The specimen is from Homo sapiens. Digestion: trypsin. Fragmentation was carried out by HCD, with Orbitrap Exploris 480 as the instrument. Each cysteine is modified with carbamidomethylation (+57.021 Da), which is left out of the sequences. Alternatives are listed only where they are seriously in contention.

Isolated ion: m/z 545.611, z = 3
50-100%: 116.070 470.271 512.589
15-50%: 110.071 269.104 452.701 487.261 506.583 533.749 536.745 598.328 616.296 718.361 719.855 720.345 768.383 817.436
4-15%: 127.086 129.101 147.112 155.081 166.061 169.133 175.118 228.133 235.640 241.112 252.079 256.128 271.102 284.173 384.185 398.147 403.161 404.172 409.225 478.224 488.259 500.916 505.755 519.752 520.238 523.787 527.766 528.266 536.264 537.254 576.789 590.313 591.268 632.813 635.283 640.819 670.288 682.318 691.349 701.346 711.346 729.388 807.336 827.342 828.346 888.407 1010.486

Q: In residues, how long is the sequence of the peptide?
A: 16 residues.

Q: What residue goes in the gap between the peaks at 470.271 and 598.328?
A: Measured gap 128.057 versus residue mass 128.059: a match to glutamine (Q).

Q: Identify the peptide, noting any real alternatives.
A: VPGTQAASTSHQPPTR (confident, 99%)

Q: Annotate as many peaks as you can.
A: 110.071 (H immonium), 169.133 (a2), 175.118 (y1), 235.640 (y4^2+), 256.128 (int(PGT)), 384.185 (int(PGTQ)), 470.271 (y4), 505.755 (y9^2+), 512.589 (y15^3+), 576.789 (y11^2+), 598.328 (y5), 640.819 (y12^2+), 691.349 (y13^2+), 711.346 (y14-NH3^2+), 718.361 (y6-NH3), 719.855 (y14^2+), 768.383 (y15^2+), 1010.486 (y9)